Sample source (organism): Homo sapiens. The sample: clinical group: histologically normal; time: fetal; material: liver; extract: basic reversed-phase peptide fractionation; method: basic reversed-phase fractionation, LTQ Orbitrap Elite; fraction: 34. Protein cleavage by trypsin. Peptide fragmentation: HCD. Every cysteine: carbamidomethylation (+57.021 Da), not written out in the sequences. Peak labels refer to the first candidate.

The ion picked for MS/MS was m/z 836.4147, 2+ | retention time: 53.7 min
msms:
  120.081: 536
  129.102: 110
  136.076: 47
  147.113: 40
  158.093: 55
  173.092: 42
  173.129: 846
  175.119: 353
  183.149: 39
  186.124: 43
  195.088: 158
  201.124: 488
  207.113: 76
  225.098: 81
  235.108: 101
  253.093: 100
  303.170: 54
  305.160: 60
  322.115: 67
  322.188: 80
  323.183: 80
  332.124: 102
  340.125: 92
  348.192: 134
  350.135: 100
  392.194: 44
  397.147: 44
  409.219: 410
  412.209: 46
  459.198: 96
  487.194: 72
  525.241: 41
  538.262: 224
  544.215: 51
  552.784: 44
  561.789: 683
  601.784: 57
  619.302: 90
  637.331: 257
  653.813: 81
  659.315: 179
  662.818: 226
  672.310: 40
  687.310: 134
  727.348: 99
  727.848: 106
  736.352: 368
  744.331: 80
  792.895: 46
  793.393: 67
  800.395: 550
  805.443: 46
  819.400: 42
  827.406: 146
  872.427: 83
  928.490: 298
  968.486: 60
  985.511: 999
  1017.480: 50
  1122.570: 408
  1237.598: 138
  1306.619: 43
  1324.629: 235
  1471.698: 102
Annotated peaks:
985.511: y8
173.129: a2
561.789: y9^2+
800.395: y6
120.081: imm. F
201.124: b2
409.219: y3
1122.570: y9
736.352: y12^2+
175.119: y1
928.490: y7
637.331: y5
1324.629: y11
662.818: y11^2+
538.262: y4
659.315: a6
195.088: internal HG
827.406: p-18^2+
1237.598: y10
348.192: b3
687.310: b6
727.848: y12-18^2+ 13C
1471.698: y12
332.124: internal FSD-18
235.108: internal FS
253.093: internal DH
350.135: internal FSD
727.348: y12-18^2+
340.125: internal SDH
619.302: y10^2+
872.427: b8
225.098: internal DH-28
653.813: y11-18^2+
322.188: y2
744.331: b7
323.183: internal HGK
207.113: internal FS-28
487.194: internal FSDH
322.115: internal SDH-18
793.393: y13^2+ 13C
305.160: y2-17
968.486: y8-17
158.093: y1-17
1017.480: b9-18
136.076: imm. Y
792.895: y13^2+
397.147: internal SDHG
392.194: y3-17
552.784: y9-18^2+
186.124: internal GK
1306.619: y11-18
Candidate: SLFSDHGKYVESFR (confidence 99%)
Mods: none
Calculated monoisotopic mass: 1670.8053 Da
Error: +5.7 ppm
Matched intensity: 93%
Bonds covered: 13 of 13
Protein match: Histamine N-methyltransferase (HNMT, P50135)
Protein positions: 7-20
Species: Homo sapiens
Measured neutral mass: 1670.815 Da